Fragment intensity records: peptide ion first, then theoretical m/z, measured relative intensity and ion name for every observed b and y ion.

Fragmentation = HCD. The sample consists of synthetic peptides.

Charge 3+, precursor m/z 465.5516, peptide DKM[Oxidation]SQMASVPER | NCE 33
(175.119 320)[y1] (201.111 160)[y3(2+)] (244.129 80)[b2]
(250.645 10)[y4(2+)] (303.631 60)[b5(2+)] (304.162 50)[y2]
(369.151 20)[b6(2+)] (391.165 30)[b3] (395.200 30)[y7(2+)]
(401.214 999)[y3] (448.186 30)[b8(2+)] (478.197 30)[b4]
(500.283 140)[y4] (587.315 689)[y5] (606.255 190)[b5]
(658.352 280)[y6] (737.296 80)[b6] (789.392 80)[y7]
(808.333 20)[b7] (895.365 30)[b8]

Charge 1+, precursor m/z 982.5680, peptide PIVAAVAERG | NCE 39
(211.144 999)[b2] (232.140 260)[y2] (310.213 779)[b3]
(361.183 80)[y3] (381.250 769)[b4] (432.220 120)[y4]
(452.287 709)[b5] (531.289 70)[y5] (551.355 150)[b6]
(602.326 50)[y6] (622.392 70)[b7] (907.536 80)[b9]

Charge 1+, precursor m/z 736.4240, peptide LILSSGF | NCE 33
(166.086 210)[y1] (223.108 320)[y2] (227.175 999)[b2]
(310.140 230)[y3] (340.259 180)[b3] (397.172 170)[y4]
(427.292 80)[b4] (510.256 120)[y5]

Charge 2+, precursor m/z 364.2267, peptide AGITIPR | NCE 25
(129.066 30)[b2] (175.119 50)[y1] (242.150 40)[b3]
(272.172 150)[y2] (300.197 40)[y5(2+)] (343.198 30)[b4]
(385.256 160)[y3] (486.303 999)[y4] (599.388 70)[y5]
(656.409 120)[y6]

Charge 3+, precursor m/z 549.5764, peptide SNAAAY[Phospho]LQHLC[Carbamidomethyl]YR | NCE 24
(175.119 10)[y1] (202.082 280)[b2] (273.119 150)[b3]
(338.182 10)[y2] (344.156 30)[b4] (495.253 30)[y7(2+)]
(498.213 30)[y3] (611.297 40)[y4] (616.768 250)[y8(2+)]
(652.286 999)[y9(2+)] (687.805 729)[y10(2+)] (723.323 779)[y11(2+)]
(748.356 40)[y5] (780.345 20)[y12(2+)] (876.414 20)[y6]
(989.499 20)[y7]

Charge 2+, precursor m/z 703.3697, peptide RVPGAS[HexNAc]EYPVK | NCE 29
(147.113 589)[y1] (246.181 50)[y2] (256.177 160)[b2]
(343.234 999)[y3] (481.288 50)[b5] (506.297 529)[y4]
(575.785 20)[y9(2+)] (580.783 40)[b9(2+)] (900.442 390)[b7]
(1063.505 749)[b8] (1150.563 80)[y9] (1259.627 440)[b10]

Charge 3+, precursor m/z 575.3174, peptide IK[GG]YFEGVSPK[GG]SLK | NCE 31
(147.113 160)[y1] (260.197 20)[y2] (343.713 400)[y5(2+)]
(347.229 100)[y3] (356.229 90)[b2] (387.229 350)[y6(2+)]
(398.205 30)[b5(2+)] (426.716 50)[b6(2+)] (436.764 20)[y7(2+)]
(465.274 20)[y8(2+)] (476.250 20)[b7(2+)] (519.293 80)[b3]
(519.766 60)[b8(2+)] (589.367 120)[y4] (603.330 20)[y10(2+)]
(666.361 140)[b4] (684.862 20)[y11(2+)] (686.420 999)[y5]
(689.362 30)[b10(2+)] (773.452 909)[y6] (795.404 110)[b5]
(805.930 50)[y12(2+)] (852.425 629)[b6] (872.520 70)[y7]
(929.541 170)[y8] (951.493 160)[b7] (1038.526 30)[b8]
(1058.584 30)[y9] (1205.652 20)[y10]

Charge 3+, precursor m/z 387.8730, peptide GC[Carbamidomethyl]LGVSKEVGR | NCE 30
(175.119 240)[y1] (218.059 430)[b2] (232.140 160)[y2]
(294.677 150)[y5(2+)] (331.143 50)[b3] (331.209 400)[y3]
(338.193 500)[y6(2+)] (387.727 200)[y7(2+)] (416.238 959)[y8(2+)]
(460.251 699)[y4] (472.780 629)[y9(2+)] (588.346 290)[y5]
(675.378 999)[y6] (774.447 100)[y7] (831.468 170)[y8]

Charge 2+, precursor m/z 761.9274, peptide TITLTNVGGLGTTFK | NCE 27
(147.113 40)[y1] (215.139 420)[b2] (294.181 40)[y2]
(316.187 350)[b3] (395.229 50)[y3] (429.271 60)[b4]
(496.277 50)[y4] (530.318 60)[b5] (547.796 60)[y11(2+)]
(553.298 160)[y5] (644.361 20)[b6] (654.862 70)[y13(2+)]
(666.382 40)[y6] (723.404 170)[y7] (743.430 90)[b7]
(780.425 999)[y8] (879.493 280)[y9] (993.536 450)[y10]
(1094.584 729)[y11] (1207.668 270)[y12] (1308.716 559)[y13]

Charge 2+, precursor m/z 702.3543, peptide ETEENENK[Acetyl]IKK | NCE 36
(147.113 589)[y1] (231.098 639)[b2] (275.208 949)[y2]
(360.140 170)[b3] (388.292 370)[y3] (401.245 20)[y6(2+)]
(458.267 200)[y7(2+)] (489.183 40)[b4] (522.788 140)[y8(2+)]
(558.397 380)[y4] (587.309 180)[y9(2+)] (603.226 40)[b5]
(637.833 170)[y10(2+)] (672.440 669)[y5] (732.268 40)[b6]
(801.483 579)[y6] (915.526 999)[y7] (1016.417 50)[b8]
(1044.568 729)[y8] (1173.611 450)[y9] (1274.659 20)[y10]

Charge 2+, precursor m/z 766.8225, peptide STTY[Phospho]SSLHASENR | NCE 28
(175.119 60)[y1] (289.162 400)[y2] (418.204 130)[y3]
(500.744 110)[y9(2+)] (505.237 440)[y4] (533.164 50)[b4]
(576.274 799)[y5] (622.259 320)[y10(2+)] (672.783 999)[y11(2+)]
(713.333 949)[y6] (723.306 300)[y12(2+)] (826.417 270)[y7]
(913.449 400)[y8] (957.371 420)[b8] (1000.481 609)[y9]
(1028.408 250)[b9] (1243.510 150)[y10] (1244.483 200)[b11]
(1344.558 200)[y11]

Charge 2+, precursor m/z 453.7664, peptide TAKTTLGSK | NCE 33
(147.113 350)[y1] (173.092 190)[b2] (234.145 140)[y2]
(291.166 240)[y3] (301.187 30)[b3] (367.724 350)[y7(2+)]
(402.235 40)[b4] (403.243 230)[y8(2+)] (404.250 200)[y4]
(505.298 270)[y5] (606.346 999)[y6] (734.441 619)[y7]
(760.420 30)[b8] (805.478 130)[y8]